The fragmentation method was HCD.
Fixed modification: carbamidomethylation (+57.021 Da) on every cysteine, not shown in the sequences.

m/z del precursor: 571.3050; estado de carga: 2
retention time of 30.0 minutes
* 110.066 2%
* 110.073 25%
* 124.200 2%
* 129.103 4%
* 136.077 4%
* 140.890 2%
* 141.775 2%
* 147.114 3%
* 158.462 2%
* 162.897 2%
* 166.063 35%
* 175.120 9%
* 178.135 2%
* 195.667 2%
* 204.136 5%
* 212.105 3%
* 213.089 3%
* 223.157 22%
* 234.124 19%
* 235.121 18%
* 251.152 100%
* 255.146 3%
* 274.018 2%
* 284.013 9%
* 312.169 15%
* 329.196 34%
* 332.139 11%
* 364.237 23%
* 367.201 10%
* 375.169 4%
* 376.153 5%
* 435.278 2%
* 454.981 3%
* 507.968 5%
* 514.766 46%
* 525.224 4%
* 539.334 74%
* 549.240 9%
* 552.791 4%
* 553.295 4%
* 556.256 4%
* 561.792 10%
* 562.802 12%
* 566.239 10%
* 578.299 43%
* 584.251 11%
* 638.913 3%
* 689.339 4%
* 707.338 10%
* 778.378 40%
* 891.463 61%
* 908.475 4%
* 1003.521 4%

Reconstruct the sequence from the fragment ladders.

Neutral mass 1140.595 Da (precursor m/z 571.3050, 2+).

y-ion ladder, read starting at the C-terminus, from H2O plus a proton (19.018):
y1 147.114: +128.096 = K
y2 204.136: +57.022 = G
y3 367.201: +163.065 = Y
y5 578.299: +211.098 = perhaps N + P (order unknown)
y6 707.338: +129.039 = E
y7 778.378: +71.040 = A
y8 891.463: +113.085 = L/I
From the last y ion up to MH+: 250.14 = perhaps H + L/I (order unknown)

b series, N-terminal end first, starting from the mass of a proton (1.007):
b2 251.152: +250.145 = perhaps H + L/I (order unknown)
b3 364.237: +113.085 = L/I
b4 435.278: +71.041 = A

Combined: [gap 250.145]LAE[gap 211.098]YGK. These steps give only the mass of each gap. L = Leu or Ile.

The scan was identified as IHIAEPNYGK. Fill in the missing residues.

Gap 250.145 -> IH (250.143)
Gap 211.098 -> PN (211.096)
Total: 1140.593 Da calculated, 1140.595 Da from the precursor.

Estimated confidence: 99%
What each peak is:
110.073: H immonium
129.103: y1-H2O
136.077: Y immonium
147.114: y1
204.136: y2
212.105: internal PN
223.157: a2
251.152: b2
364.237: b3
367.201: y3
375.169: internal PNY
435.278: b4
514.766: y9++
578.299: y5
707.338: y6
778.378: y7
891.463: y8